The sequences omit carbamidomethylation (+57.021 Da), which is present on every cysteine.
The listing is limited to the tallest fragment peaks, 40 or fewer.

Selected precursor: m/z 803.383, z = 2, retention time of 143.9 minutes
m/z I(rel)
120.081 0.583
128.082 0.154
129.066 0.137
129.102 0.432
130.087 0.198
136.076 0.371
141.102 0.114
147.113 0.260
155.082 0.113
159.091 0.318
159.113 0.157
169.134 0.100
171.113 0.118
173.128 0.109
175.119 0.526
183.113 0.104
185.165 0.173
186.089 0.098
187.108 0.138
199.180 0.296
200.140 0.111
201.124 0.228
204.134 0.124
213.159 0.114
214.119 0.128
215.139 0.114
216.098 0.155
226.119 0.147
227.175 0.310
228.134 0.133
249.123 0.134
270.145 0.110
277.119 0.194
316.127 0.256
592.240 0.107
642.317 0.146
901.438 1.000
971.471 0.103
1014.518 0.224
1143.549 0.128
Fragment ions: 175.119 is y1 +R, 901.438 is y8, 1014.518 is y9 +L, 277.119 is b2 +FE, 592.240 is b4 +WE, 249.123 is a2, 120.081 is imm F, 159.091 is imm W
Possible identities:
1) FEWELPTEEAAQR (probable, 90%)
Modified residues: none; Formula: C72H104N18O24; Backbone bonds with an ion: 4 of 12; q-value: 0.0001; Order not fixed by the main ion series: F1-E2, W3-E4, P6-Q12

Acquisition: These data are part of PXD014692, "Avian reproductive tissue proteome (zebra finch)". Source species: Taeniopygia guttata. Sample conditions: run type: fraction series; extract: RIPA buffer protein extract, SDS-PAGE in-gel tryptic digest. Digested with trypsin. For these measurements the instrument was Q Exactive and fragmentation was done by HCD.